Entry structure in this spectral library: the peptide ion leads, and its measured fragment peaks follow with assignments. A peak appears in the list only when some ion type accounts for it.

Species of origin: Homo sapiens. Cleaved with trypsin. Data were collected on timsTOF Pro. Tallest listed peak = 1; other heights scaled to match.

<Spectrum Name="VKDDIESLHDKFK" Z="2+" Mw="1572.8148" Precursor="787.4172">
<x>294.1820 537.3038 673.8329 674.3621 705.3605 737.8780 778.4082 874.4816 900.4682 985.5101 1003.5238 1116.5988 1231.6305 1346.6532 1573.8228</x>
<intensity>0.020 0.029 0.021 0.059 0.027 0.033 0.030 0.052 0.021 0.019 0.035 0.031 0.018 0.061 1.000</intensity>
<assignment>"y2+" "y4+" "y11++" "y5+" "b12-H2O++" "y12++" "precursor-H2O++" "y7+" "b8+" "y8-H2O+" "y8+" "y9+" "y10+" "y11+" "precursor+"</assignment>
</Spectrum>
Estimated probability: 99%

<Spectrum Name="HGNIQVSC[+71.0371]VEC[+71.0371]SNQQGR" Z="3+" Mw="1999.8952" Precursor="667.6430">
<x>325.1773 360.2003 403.1636 422.2127 488.2581 505.2522 522.2770 550.2754 585.2707 602.2999 621.3447 631.3306 649.3426 672.3036 689.3336 718.3651 736.3787 846.3481 863.3781 892.4123 893.4064 910.4197 974.4097 975.4017 992.4198 1009.4760 1091.4774 1138.5264 1248.5095 1265.5319 1352.5643</x>
<intensity>0.078 0.157 0.050 0.197 0.125 0.061 0.060 0.631 0.053 0.245 0.079 0.092 0.512 0.115 0.591 0.335 0.368 0.084 0.923 0.116 0.077 0.366 0.046 0.125 1.000 0.140 0.072 0.269 0.071 0.170 0.125</intensity>
<assignment>"b6++" "y3+" "internal C[+71.0371]VE" "b4+" "y4+" "b9++" "a5+" "b5+" "y5-NH3+" "y5+" "a6+" "b6-H2O+" "b6+" "y6-NH3+" "y6+" "b7-H2O+" "b7+" "y7-NH3+" "y7+" "b8-H2O+" "b8-NH3+" "b8+" "y8-H2O+" "y8-NH3+" "y8+" "b9+" "y9+" "b10+" "y10-NH3+" "y10+" "y11+"</assignment>
</Spectrum>
Estimated probability: 99%

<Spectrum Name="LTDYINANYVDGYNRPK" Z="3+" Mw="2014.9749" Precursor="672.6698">
<x>251.1027 279.0991 720.3640 734.3937 831.4083 849.4191 948.4908 1111.5521 1225.5986 1296.6344 1410.6771 1523.7629 1801.8539</x>
<intensity>0.195 0.087 0.101 0.677 0.146 1.000 0.682 0.289 0.356 0.276 0.776 0.491 0.590</intensity>
<assignment>"internal DY-CO" "internal DY" "b6+" "y6+" "y7-H2O+" "y7+" "y8+" "y9+" "y10+" "y11+" "y12+" "y13+" "y15+"</assignment>
</Spectrum>
Estimated probability: 99%